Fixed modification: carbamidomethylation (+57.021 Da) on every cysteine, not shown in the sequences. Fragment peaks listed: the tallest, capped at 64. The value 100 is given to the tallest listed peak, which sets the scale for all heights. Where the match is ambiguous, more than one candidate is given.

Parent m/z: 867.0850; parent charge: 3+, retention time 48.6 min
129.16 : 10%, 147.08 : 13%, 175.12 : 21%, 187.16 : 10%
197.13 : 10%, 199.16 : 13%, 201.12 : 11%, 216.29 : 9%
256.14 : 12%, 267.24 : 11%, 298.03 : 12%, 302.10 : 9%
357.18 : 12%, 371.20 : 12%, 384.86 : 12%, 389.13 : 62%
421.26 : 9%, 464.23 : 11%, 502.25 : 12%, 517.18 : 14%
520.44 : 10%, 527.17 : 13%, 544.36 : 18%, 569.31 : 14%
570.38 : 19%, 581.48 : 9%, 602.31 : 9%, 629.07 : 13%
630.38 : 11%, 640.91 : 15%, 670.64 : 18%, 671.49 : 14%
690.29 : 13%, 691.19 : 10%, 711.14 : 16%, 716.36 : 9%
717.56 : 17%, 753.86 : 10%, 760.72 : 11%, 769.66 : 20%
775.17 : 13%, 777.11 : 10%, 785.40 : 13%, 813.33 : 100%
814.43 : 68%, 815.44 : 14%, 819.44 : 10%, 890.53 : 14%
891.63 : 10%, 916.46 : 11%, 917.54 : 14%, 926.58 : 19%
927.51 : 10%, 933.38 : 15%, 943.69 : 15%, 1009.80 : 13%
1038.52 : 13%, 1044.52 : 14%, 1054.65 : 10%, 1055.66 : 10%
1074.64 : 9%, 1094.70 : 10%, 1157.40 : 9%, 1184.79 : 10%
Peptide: SSVDIQPEWNM[+15.9949]LEQIPFSTFSK - probable
Error: +0.8 ppm; Matched intensity: 40%; Bonds covered: 10 of 21; Observed mass: 2598.233 Da; Order not shown by the fragments: V3-D4, P7-E13, S18-S21
Identified fragments: 147.08: y(1)+, 569.31: y(5)+, 716.36: y(6)+, 813.33: y(7)+, 926.58: y(8)+, 1054.65: y(9)+, 175.12: b(2)+, 389.13: b(4)+, 502.25: b(5)+, 630.38: b(6)+, 256.14: b(3)-H2O+, 371.20: b(4)-H2O+, 602.31: a(6)+, 464.23: y(4)-H2O+ or y(8)++, 814.43: y(7)+ iso1, 927.51: y(8)+ iso1

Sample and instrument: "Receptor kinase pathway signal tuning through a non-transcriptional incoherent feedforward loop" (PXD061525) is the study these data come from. The sample originates from Arabidopsis thaliana. Sample details: treatment: CLE45 peptide; material: seedlings; dose: 20 nM; time: 2 h treatment; extract: anti-GFP immunoprecipitate, MAKR5 gel band 60-100 kDa. Protease: trypsin. Which instrument? Orbitrap Fusion. Expect fragment mass errors of up to 0.5 m/z.